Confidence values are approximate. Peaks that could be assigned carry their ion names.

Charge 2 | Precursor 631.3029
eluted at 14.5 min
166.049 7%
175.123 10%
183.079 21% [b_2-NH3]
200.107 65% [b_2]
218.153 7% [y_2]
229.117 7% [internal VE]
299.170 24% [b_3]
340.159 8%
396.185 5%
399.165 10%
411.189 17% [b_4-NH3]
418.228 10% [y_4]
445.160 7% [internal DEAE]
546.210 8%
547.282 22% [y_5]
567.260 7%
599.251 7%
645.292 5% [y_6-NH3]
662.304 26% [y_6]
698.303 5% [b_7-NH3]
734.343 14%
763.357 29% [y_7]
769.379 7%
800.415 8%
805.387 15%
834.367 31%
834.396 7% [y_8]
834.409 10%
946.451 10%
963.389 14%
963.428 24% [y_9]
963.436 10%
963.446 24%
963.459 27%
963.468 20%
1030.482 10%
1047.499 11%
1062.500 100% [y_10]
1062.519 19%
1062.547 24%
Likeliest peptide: AQVEATDEAEAK (prob. 99%)
Chemical formula: C51H84N14O23; Monoisotopic mass: 1260.5834 Da; Explained intensity: 54%; Bonds covered: 8 of 11; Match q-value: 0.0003; From protein: Uncharacterized protein (ZEAMMB73_Zm00001d046824, K7VBL1)

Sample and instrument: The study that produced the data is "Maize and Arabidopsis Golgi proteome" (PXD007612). The study's record names Arabidopsis thaliana and Zea mays. Digestion enzyme: trypsin. Data acquired on TripleTOF 5600.